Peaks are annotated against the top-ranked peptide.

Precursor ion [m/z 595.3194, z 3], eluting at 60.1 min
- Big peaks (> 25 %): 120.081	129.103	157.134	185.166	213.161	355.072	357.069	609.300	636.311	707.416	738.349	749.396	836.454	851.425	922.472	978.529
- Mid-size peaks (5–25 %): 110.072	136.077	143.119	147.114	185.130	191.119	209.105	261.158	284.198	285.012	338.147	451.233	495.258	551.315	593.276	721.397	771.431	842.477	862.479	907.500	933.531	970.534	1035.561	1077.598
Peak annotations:
147.114 y1
261.158 y2
495.258 y4
609.300 y5
738.349 y6
851.425 y7
922.472 y8
1035.561 y9
209.105 b2
338.147 b3
451.233 b4
636.311 b6
749.396 b7
862.479 b8
933.531 b9
129.103 y1-H2O
157.134 internal-IA-CO
185.130 internal-IA
284.198 internal-GII
110.072 immonium H
120.081 immonium F
Sequences that fit:
#1 AHEIQGIIALENSFNK [99%]
Calculated monoisotopic mass: 1782.9264 Da
Intensity explained: 51%
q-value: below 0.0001
Taxon: Saccharomyces cerevisiae
Order not shown by the fragments: A1-H2, Q5-G6, S13-F14

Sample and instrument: The sample under study is from Saccharomyces cerevisiae. Enzyme: trypsin. Which fragmentation method? HCD.